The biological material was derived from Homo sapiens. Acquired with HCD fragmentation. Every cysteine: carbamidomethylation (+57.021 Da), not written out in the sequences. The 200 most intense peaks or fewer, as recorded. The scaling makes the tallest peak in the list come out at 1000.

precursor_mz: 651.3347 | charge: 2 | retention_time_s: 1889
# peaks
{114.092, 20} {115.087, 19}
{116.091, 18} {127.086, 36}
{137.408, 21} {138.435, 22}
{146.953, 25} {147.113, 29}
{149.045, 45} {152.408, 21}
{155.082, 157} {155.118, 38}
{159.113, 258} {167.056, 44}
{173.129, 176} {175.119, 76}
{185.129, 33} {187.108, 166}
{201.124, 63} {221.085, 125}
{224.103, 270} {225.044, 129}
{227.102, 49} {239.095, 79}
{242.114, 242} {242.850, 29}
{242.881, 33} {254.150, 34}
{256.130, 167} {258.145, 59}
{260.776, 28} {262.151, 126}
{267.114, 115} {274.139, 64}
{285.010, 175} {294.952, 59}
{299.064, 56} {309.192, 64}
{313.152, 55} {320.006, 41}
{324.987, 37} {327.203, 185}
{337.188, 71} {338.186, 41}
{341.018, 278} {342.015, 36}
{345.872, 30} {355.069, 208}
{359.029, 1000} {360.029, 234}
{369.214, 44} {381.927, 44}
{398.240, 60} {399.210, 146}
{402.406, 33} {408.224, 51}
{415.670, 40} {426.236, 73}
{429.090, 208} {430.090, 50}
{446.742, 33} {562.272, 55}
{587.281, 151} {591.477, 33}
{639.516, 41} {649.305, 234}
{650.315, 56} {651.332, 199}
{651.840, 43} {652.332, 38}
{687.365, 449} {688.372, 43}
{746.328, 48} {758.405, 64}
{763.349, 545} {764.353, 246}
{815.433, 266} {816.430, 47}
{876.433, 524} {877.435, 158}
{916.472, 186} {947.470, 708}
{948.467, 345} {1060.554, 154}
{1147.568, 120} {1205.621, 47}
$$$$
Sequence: PGSIALNSYHSR, 99%
Modified residues: none
Theoretical neutral mass: 1300.6524 Da
Precursor error: +1.9 ppm
Matched intensity: 42%
Protein match: Interferon gamma receptor 1 (IFNGR1, P15260)
Position in protein: 389-400
Marked peaks: a2 (127.086), b2 (155.082), y1 (175.119), b3-H2O (224.103), b3 (242.114), GSI internal (258.145), y2 (262.151), b4-H2O (337.188), a5 (398.240), y3 (399.210), b5-H2O (408.224), b5 (426.236), y4 (562.272), y5 (649.305), parent^2 (651.332), y6-NH3 (746.328), y6 (763.349), y6+i (764.353), y7 (876.433), y7+i (877.435), y8 (947.470), y8+i (948.467), y9 (1060.554)